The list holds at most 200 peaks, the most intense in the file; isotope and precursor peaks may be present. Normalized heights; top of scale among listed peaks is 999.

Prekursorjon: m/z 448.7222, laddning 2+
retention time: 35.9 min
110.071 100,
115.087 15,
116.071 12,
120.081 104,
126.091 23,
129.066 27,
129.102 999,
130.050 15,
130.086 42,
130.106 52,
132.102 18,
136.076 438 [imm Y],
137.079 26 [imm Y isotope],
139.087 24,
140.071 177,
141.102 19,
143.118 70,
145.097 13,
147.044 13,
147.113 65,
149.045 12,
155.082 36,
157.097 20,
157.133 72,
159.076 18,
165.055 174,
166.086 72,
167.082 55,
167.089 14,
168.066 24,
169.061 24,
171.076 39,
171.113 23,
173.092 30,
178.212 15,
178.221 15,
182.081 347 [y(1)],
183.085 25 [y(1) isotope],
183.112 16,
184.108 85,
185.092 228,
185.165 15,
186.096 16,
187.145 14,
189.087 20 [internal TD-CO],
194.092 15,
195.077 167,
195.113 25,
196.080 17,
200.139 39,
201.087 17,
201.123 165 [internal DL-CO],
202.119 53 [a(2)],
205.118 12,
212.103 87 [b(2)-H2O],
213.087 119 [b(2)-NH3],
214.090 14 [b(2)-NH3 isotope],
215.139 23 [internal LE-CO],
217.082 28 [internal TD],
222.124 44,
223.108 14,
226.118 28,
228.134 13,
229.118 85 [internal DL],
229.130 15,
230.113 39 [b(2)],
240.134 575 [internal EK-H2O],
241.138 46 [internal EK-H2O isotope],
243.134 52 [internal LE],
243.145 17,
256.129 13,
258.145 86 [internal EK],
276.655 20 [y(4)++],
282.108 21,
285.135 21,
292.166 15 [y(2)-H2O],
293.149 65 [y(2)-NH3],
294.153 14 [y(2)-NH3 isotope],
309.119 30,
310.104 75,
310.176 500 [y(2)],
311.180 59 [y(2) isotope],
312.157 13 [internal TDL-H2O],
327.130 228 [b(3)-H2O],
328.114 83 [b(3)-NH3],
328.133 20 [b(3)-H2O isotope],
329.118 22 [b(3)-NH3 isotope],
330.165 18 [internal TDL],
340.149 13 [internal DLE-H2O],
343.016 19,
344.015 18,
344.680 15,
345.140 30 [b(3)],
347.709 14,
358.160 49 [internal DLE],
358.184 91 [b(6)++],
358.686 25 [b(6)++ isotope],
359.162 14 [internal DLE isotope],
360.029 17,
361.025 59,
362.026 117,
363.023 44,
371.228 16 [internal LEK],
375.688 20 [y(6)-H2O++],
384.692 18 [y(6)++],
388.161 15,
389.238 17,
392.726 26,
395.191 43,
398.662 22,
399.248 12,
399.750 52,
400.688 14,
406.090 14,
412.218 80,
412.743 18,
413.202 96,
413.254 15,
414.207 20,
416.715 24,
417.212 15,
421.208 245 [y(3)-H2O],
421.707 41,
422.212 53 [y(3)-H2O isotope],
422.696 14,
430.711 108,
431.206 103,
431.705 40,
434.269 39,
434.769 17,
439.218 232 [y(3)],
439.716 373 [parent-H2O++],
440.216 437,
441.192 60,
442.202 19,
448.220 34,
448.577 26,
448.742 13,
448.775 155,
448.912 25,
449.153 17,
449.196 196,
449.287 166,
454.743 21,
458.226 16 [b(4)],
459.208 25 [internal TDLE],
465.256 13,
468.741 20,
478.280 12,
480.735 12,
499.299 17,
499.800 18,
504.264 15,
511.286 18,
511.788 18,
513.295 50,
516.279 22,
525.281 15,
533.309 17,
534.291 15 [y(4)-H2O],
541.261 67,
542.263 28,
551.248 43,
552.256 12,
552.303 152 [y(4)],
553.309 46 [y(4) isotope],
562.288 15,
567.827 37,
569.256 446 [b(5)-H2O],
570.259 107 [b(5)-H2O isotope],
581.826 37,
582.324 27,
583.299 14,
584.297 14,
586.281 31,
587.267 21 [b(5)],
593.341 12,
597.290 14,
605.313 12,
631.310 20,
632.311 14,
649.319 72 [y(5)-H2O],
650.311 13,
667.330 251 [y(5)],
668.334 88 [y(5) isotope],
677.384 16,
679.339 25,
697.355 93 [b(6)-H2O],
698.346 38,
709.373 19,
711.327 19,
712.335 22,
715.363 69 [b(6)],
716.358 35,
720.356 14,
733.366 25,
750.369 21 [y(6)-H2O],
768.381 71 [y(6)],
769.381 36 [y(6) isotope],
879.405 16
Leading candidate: QTDLEKY (very likely)
PTMs: none
Error: +1.3 ppm
Intensity explained: 48%
Precursor neutral mass: 895.430 Da
Order not fixed by the main ion series: none

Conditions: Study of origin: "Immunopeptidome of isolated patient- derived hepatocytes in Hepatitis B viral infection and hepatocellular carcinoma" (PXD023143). Sample: Homo sapiens. The sample: extract: HLA-I bound peptides (immunoprecipitation). The peptides were not produced by a protease digestion step. Data were collected with HCD fragmentation on Orbitrap Fusion Lumos.